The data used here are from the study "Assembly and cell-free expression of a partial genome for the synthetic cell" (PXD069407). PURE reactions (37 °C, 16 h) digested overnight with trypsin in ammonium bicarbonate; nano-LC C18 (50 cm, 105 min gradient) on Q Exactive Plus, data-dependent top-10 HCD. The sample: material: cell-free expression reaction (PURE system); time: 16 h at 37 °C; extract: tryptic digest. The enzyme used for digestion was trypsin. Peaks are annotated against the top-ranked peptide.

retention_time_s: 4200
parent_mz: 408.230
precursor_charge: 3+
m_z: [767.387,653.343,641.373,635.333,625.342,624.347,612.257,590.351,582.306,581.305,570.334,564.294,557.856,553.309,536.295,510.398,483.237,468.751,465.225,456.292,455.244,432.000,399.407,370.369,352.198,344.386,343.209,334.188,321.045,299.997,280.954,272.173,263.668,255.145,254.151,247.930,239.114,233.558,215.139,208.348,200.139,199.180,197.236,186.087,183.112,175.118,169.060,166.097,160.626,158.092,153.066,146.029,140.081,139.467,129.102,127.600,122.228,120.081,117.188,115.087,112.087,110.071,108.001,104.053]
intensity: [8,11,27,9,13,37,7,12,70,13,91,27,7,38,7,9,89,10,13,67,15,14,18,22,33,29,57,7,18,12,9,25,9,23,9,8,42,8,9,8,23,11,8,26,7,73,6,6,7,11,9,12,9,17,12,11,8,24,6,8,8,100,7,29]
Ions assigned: imm H 110.07; y5 570.33; b4 483.24; y1 175.12; b5 582.31; y4 456.29; y3 343.21; b2 239.11; y5-NH3 553.31; y6-NH3 624.35; b3 352.20; imm M 104.05; y6 641.37; b5-H2O 564.29; internal-AN 186.09; y2 272.17; y2-NH3 255.15; a4 455.24; b4-H2O 465.23; b6 653.34; y1-NH3 158.09; internal-TI 215.14; b6-H2O 635.33; imm R-NH3 112.09; b7 767.39; b3-H2O 334.19
Sequences that fit:
1. HTIMVANLAPR | secure, 99%
Theoretical neutral mass: 1221.6652 Da
Share of listed intensity explained: 69%
Cleavages seen: 9 of 10
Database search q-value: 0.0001
Measured neutral mass: 1221.668 Da